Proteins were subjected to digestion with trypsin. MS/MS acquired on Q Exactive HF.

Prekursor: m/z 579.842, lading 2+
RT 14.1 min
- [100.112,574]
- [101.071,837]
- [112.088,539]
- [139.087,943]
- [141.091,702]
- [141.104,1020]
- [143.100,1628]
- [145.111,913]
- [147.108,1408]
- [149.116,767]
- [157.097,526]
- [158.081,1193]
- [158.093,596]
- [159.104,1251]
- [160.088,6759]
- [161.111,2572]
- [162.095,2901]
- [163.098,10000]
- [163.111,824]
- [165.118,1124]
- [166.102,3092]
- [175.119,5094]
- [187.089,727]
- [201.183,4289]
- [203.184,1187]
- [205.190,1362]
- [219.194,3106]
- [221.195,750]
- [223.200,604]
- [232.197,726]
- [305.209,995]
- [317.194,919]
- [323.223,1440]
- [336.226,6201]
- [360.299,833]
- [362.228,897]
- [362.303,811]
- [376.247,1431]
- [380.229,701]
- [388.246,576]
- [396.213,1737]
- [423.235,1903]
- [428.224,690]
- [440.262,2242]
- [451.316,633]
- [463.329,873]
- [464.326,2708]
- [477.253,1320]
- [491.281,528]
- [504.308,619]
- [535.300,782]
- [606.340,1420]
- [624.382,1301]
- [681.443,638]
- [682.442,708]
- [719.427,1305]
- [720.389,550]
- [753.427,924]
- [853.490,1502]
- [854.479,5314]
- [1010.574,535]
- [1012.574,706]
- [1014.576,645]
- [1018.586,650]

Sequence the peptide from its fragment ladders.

Given a precursor m/z of 579.842 and a charge of 2+, the neutral mass equals 1157.669 Da.

The y ions, taken from the C-terminus, build up from water plus a proton (19.018):
y1 175.119: +156.101 = R
y(n) 440.262: +265.143 = unidentified residues
y(n) 624.382: +184.120 = maybe A + L/I; order not shown
y(n) 753.427: +129.045 = E
From the final y ion to the whole peptide (MH+): 405.25 = T with the terminal +304.21

Stepping through the b ions from the N-terminus, beginning from a proton (1.007):
b2 535.300: +534.293 = maybe E + T, after taking off the terminal +304.21; order not shown
b3 606.340: +71.040 = A
b4 719.427: +113.087 = L/I

These steps get as far as (+304.21)-TEAL[265.143 Da]R, leaving the gaps open. I and L are not distinguished.

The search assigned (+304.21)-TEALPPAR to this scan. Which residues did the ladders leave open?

PPA accounts for the 265.143 gap (calc. 265.143).
The whole peptide comes to 1157.671 Da, against 1157.669 measured.

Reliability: near certain, 99%
Labelled peaks: 175.119 (y1); 440.262 (y4); 624.382 (y6); 753.427 (y7); 535.300 (b2); 606.340 (b3); 719.427 (b4); 158.093 (y1-NH3); 423.235 (y4-NH3); 112.088 (immonium R-NH3)